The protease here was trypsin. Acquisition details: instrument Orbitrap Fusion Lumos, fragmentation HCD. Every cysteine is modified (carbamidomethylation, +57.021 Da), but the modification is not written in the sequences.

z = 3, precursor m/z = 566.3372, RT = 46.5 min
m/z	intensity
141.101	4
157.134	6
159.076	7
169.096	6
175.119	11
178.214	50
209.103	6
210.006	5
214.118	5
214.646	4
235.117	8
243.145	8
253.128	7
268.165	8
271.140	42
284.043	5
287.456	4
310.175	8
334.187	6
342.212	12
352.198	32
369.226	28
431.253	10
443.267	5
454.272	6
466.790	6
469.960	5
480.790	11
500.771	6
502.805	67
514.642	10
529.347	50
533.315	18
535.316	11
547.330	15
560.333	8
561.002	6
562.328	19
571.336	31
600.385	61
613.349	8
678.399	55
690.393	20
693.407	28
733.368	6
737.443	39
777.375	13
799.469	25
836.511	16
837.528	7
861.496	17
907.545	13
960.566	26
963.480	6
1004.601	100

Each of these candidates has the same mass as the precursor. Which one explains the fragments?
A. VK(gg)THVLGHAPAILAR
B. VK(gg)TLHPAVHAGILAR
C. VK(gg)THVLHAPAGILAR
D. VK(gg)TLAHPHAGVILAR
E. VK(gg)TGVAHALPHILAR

B. The matched b and y ions number 6 for A, 20 for B, 8 for C, 10 for D and 6 for E.

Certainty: confident, 99%
Annotation:
* 1004.601 = y10
* 502.805 = y10^2+
* 600.385 = y6
* 678.399 = y13^2+
* 529.347 = y5
* 737.443 = y7
* 352.198 = int TLH
* 571.336 = y11^2+
* 369.226 = y7^2+
* 693.407 = b5
* 960.566 = b8
* 799.469 = y14^2+
* 533.315 = y14^3+
* 861.496 = b7
* 836.511 = y8
* 907.545 = y9
* 342.212 = b2
* 480.790 = b8^2+
* 175.119 = y1
* 431.253 = b7^2+
* 268.165 = int PAV
* 560.333 = precursor-18^3+
* 613.349 = b11^2+
* 169.096 = int PA
* 209.103 = int HA
* 334.187 = int TLH-18
* 443.267 = b3
* 141.101 = int PA-28